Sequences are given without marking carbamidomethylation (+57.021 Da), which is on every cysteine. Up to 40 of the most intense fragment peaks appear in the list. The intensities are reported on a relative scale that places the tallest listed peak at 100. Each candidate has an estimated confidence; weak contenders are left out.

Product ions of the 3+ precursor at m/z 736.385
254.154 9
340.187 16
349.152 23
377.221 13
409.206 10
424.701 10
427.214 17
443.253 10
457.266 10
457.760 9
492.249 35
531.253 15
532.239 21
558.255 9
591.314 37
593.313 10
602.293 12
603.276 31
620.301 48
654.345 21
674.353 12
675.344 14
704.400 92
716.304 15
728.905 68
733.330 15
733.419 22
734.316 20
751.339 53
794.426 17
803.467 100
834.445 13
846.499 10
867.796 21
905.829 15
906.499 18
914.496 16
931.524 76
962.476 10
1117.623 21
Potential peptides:
- ASIYNAMPIESVQVLVDVMK (0.90)
Share of listed intensity explained: 78%
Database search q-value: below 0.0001
Observed mass: 2206.133 Da
Residues whose order the peaks leave open: A1-A6, P8-E10, S11-V12, V18-K20
Fragment matches: 803.47 y7, 704.40 y6, 931.52 y8, 728.91 y13++, 751.34 b7, 620.30 b6, 591.31 y5, 492.25 y4, 603.28 b6-NH3, 349.15 internal YNA, 654.35 internal PIESVQ, 1117.62 y10, 532.24 b5-NH3, 734.32 b7-NH3, 794.43 y14++, 427.21 internal PIES, 340.19 internal PIE, 914.50 y8-NH3, 733.33 b7-H2O, 531.25 b5-H2O, 377.22 y3, 602.29 b6-H2O, 457.27 y8-H2O++

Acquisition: Sample organism: Flavobacterium sp. F52. Conditions of this sample: strain: DSM2064 (UW101); material: whole cells; medium: minimal A medium with glucose. Digestion: trypsin. Tandem mass spectra were obtained on Orbitrap Fusion.